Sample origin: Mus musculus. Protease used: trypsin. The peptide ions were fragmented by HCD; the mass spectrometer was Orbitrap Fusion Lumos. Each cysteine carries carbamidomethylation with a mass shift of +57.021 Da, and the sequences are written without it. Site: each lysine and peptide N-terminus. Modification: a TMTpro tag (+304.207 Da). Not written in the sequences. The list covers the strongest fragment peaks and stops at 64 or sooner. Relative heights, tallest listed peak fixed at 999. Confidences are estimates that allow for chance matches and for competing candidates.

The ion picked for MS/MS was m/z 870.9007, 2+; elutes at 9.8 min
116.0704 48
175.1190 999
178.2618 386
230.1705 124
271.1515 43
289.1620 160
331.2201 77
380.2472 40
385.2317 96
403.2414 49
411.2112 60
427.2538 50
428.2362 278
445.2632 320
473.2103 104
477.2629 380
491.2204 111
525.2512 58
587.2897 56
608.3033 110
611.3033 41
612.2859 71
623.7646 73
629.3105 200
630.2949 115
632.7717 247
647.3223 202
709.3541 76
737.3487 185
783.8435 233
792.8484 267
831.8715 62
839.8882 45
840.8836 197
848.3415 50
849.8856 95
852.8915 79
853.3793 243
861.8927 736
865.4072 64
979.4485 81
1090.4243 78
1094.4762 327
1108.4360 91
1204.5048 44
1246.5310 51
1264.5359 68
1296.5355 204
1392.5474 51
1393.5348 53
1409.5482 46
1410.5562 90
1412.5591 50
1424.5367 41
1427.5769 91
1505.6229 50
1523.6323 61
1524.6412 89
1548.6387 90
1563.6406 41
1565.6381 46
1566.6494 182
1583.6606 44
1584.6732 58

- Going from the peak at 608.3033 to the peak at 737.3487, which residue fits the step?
  The difference is 129.0454, which corresponds to glutamate (E), residue mass 129.0426.

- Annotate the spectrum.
  y1+ (175.1190), internal-NR (271.1515), y2+ (331.2201), y3-H2O+ (427.2538), y3-NH3+ (428.2362), y3+ (445.2632), internal-SDNR (473.2103), b2+ (477.2629), b3+ (608.3033), y10-H2O++ (623.7646), y5-H2O+ (629.3105), y5-NH3+ (630.2949), y10++ (632.7717), y5+ (647.3223), a4+ (709.3541), b4+ (737.3487), b11++ (783.8435), precursor-H2O++ (861.8927), b5+ (865.4072), b6+ (979.4485), b7+ (1094.4762), y10-H2O+ (1246.5310), y10+ (1264.5359), b9+ (1296.5355)

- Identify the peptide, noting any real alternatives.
  GDMEQNDSDNRR
Probability: 99%